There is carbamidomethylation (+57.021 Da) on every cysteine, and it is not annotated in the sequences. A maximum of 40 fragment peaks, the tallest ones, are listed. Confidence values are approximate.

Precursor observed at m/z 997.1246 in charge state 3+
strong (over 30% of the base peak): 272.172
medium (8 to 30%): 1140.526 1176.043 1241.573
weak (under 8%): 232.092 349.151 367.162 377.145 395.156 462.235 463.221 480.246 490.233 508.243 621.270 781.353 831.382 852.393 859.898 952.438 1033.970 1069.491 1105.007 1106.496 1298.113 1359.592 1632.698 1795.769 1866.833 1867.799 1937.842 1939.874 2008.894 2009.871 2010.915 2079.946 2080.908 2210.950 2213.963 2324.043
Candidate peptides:
1. [-17.0265]-QDVAMPVGAPMCDYQALISAPGVTM[+15.9949]DPR - 30%
2. [-17.0265]-QDVAMPVGAPM[+15.9949]CDYQALISAPGVTMDPR - 25%
Annotated peaks, taking the likeliest candidate: 272.172 y2, 781.353 b8, 852.393 b9, 1069.491 y19++, 1105.007 y20++

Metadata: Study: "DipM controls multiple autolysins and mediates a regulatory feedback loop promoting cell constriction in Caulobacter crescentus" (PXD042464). Species of origin: Caulobacter vibrioides. Recorded for this sample: strain: NA1000 derivative; material: cells; extract: anti-FLAG co-immunoprecipitation after formaldehyde crosslinking. The digesting enzyme was trypsin. Spectra were recorded on Q Exactive Plus using HCD fragmentation.